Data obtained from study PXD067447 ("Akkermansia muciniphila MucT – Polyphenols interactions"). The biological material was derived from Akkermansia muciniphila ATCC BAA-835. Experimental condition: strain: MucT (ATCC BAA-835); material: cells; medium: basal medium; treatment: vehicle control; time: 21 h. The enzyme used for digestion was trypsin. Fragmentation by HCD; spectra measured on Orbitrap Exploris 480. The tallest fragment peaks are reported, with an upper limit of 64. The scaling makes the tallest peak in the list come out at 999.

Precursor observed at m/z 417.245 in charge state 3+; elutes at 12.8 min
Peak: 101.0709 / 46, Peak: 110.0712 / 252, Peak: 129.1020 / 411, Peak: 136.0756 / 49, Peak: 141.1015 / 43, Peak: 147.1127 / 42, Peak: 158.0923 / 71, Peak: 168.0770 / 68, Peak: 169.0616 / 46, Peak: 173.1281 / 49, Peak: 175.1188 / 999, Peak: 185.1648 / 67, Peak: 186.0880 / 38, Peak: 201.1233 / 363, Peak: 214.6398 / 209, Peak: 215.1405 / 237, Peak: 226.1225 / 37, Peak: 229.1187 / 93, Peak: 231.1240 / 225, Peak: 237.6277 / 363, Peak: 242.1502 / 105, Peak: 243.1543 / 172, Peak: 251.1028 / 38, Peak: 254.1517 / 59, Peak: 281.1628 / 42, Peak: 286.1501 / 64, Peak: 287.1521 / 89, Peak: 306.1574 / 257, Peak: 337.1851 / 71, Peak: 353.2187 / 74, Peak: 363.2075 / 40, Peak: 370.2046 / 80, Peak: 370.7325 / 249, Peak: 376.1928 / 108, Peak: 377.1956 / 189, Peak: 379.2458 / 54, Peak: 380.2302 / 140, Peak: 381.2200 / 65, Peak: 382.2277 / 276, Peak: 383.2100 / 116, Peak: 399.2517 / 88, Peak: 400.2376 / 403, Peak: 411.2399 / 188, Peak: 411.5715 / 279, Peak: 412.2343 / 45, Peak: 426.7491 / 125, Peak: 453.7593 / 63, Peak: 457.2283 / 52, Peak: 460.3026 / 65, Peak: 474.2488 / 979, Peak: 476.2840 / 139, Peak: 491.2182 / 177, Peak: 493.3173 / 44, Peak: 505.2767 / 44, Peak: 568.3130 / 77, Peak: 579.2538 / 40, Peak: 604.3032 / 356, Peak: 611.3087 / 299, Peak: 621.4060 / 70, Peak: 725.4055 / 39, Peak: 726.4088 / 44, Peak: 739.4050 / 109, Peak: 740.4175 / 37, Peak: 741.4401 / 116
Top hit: QGIVIKHPAMR (prob. 99%)
Modifications: none
Bonds covered: 9 of 10
Species: Akkermansia muciniphila
Neutral mass: 1248.713 Da
Residues whose order the peaks leave open: Q1-G2
Peak identities: a1 = 101.0709 | immonium H = 110.0712 | a2 = 158.0923 | b2-H2O = 168.0770 | b2-NH3 = 169.0616 | y1 = 175.1188 | b2 = 186.0880 | y4++ = 237.6277 | b3-H2O = 281.1628 | y2 = 306.1574 | y6++ = 370.2046 | y3 = 377.1956 | internal-IKH = 379.2458 | b4-H2O = 380.2302 | precursor-H2O+++ = 411.2399 | precursor-NH3+++ = 411.5715 | y7++ = 426.7491 | y4-NH3 = 457.2283 | y4 = 474.2488 | y8++ = 476.2840 | b5-H2O = 493.3173 | y5 = 611.3087 | b6-H2O = 621.4060 | y6 = 739.4050